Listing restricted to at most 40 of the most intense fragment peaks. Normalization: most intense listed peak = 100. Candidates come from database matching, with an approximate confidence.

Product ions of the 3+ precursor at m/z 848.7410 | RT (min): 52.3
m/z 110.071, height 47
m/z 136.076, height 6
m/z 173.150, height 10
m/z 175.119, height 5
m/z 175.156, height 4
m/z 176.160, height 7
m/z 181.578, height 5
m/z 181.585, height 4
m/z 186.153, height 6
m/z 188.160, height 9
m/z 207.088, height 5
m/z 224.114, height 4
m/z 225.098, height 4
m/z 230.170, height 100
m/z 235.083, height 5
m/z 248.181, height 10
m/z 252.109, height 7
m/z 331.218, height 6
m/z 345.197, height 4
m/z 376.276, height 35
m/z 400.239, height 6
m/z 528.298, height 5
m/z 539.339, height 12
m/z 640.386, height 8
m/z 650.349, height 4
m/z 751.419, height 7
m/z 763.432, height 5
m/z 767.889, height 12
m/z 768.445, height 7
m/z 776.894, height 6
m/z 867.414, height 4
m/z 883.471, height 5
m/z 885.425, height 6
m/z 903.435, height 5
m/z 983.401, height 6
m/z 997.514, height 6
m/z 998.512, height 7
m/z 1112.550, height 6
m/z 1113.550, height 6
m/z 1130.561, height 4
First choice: [+229.1629]-TS[+79.9663]QNENINHSLNDQTYK[+229.1629], very likely
Error: -1.9 ppm
Protein: Basal complex transmembrane protein 1 (PF3D7_0611600, C6KSW1)
Observed mass: 2543.201 Da
Order not shown by the fragments: S2-N6, I7-L11
Explained peaks: y1+ (376.276), y2+ (539.339), y3+ (640.386), y4+ (768.445), y5+ (883.471), y6+ (997.514), b1+ (331.218), b6+ (983.401), y4-NH3+ (751.419), b2-H3PO4+ (400.239), b3-H3PO4+ (528.298), b6-H3PO4+ (885.425), b7-H3PO4+ (998.512), b8-H3PO4+ (1112.550), int. HS-H2O (207.088), int. NH-CO (224.114), int. HS (225.098), int. NH (252.109), immonium H (110.071), immonium Y (136.076), cleaved tag (230.170), b8-H3PO4+ iso1 (1113.550)

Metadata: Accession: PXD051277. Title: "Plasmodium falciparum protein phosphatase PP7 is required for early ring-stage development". This sample is of Plasmodium falciparum 3D7 origin. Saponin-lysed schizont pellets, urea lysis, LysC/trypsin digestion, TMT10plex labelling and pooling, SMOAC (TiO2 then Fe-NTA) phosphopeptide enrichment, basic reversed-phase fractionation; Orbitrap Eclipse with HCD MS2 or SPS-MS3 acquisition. The sample: strain: 3D7 DiCre PP7-HA:loxP; material: schizonts (saponin-lysed parasite pellet); medium: RPMI 1640 with Albumax II in human erythrocytes; extract: SMOAC phosphopeptide enrichment, basic reversed-phase fractionation; tmt channels: vehicle (DMSO) vs rapamycin-induced PP7 disruption, 5 each; fraction: fraction 4. Proteins were proteolysed with trypsin. Acquisition details: instrument Orbitrap Eclipse, fragmentation HCD.